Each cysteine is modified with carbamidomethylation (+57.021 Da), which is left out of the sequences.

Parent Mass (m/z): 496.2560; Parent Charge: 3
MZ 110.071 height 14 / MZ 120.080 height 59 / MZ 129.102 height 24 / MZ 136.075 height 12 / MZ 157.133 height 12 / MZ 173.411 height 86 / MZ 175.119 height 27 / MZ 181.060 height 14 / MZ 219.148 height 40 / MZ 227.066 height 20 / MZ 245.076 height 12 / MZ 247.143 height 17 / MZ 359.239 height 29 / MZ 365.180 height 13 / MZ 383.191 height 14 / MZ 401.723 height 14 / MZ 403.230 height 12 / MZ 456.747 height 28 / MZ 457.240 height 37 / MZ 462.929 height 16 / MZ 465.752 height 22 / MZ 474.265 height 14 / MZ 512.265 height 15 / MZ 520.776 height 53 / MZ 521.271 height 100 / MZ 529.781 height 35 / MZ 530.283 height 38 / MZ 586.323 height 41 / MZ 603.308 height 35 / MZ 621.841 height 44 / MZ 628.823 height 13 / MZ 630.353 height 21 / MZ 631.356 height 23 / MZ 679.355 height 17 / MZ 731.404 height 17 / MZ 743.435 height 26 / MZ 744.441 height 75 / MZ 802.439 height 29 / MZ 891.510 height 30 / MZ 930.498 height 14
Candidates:
1) EDALQQAKEDLAR | 99%
Mods: none
Elemental formula: C61H103N19O24
Theoretical neutral mass: 1485.7423 Da
Mass error: +2.6 ppm
Share of listed intensity explained: 54%
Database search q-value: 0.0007
Protein: Keratin, type II cytoskeletal 1 (KRT1, P04264)
Location: 448-460
Specificity: one end was not made by the enzyme
Order not shown by the fragments: L11-A12
Fragment annotation:
- y1, 175.119
- b2-H2O, 227.066
- b2, 245.076
- y3, 359.239
- y7²⁺, 401.723
- y8-H2O²⁺, 456.747
- y4-NH3, 457.240
- y8²⁺, 465.752
- y4, 474.265
- y9-H2O²⁺, 520.776
- y9-NH3²⁺, 521.271
- y9²⁺, 529.781
- y9²⁺ iso1, 530.283
- y10²⁺, 586.323
- y5, 603.308
- y11²⁺, 621.841
- y12²⁺, 679.355
- y6, 731.404
- y7, 802.439
- y8, 930.498

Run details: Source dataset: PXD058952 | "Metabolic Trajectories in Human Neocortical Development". Origin (species): Homo sapiens. Protease for the digest: trypsin. Fragmentation was carried out by HCD, with Orbitrap Fusion as the instrument.